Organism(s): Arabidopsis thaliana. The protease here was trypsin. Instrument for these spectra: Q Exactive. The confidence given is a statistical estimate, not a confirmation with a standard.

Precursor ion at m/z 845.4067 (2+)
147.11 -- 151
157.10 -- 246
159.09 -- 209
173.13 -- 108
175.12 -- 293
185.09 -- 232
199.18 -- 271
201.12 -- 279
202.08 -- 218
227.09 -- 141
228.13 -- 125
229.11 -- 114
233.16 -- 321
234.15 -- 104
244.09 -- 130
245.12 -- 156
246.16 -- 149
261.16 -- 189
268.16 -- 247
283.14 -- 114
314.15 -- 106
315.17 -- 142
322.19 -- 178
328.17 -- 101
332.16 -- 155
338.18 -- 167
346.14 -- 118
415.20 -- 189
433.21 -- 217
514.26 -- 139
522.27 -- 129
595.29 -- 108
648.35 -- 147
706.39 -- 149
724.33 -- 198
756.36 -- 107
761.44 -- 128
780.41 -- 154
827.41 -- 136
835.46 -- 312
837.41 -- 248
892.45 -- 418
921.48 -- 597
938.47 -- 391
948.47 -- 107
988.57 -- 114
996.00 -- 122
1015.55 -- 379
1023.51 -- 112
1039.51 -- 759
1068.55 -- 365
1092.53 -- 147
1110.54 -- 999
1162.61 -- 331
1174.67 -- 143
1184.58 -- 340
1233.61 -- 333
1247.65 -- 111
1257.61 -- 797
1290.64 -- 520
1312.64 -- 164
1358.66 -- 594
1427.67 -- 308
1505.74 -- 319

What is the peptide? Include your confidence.
SPFTFATTLEQEYR, 0.99

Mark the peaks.
a2+: 157.10
y1+: 175.12
b2+: 185.09
b3-H2O+: 314.15
b3+: 332.16
y2+: 338.18
b4-H2O+: 415.20
b4+: 433.21
y4+: 595.29
y5+: 724.33
y6+: 837.41
y7+: 938.47
y8+: 1039.51
y9-H2O+: 1092.53
y9+: 1110.54
y10+: 1257.61
y11+: 1358.66
y12+: 1505.74

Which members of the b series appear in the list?
b2, b3 and b4.

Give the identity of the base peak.
m/z 1110.54 is labelled y9+, which refers to the last 9 residues (ATTLEQEYR), charge 1+.

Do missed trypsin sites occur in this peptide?
Count: 0.